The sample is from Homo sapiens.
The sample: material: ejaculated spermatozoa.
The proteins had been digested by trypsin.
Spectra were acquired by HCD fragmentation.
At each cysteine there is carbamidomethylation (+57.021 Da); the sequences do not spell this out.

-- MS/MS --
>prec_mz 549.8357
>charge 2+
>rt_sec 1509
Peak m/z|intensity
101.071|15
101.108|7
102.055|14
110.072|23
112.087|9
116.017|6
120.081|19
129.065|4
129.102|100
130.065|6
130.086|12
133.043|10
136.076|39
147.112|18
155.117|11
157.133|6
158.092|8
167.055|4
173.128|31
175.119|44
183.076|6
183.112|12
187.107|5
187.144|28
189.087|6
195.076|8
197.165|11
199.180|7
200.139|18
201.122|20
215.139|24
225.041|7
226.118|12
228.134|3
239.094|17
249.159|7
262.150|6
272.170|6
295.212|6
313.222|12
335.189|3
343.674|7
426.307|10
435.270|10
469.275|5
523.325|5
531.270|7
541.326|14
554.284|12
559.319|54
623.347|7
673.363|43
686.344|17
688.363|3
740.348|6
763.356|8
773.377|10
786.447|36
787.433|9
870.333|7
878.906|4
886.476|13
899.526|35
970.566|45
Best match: KALLNPVTSR [99%]
Monoisotopic mass: 1097.6557 Da; Bonds covered: 7 of 9; Organism: Homo sapiens; Neutral mass: 1097.657 Da; Stretches of unproven order: P6-T8
Annotated peaks: y1 (175.119) | y2 (262.150) | y5 (559.319) | y6 (673.363) | y7 (786.447) | y8 (899.526) | y9 (970.566) | b2 (200.139) | b3 (313.222) | b4 (426.307) | y1-NH3 (158.092) | b2-NH3 (183.112) | b3-H2O (295.212) | b5-NH3 (523.325) | a1 (101.108) | prec-NH3++ (541.326) | immonium R-NH3 (112.087)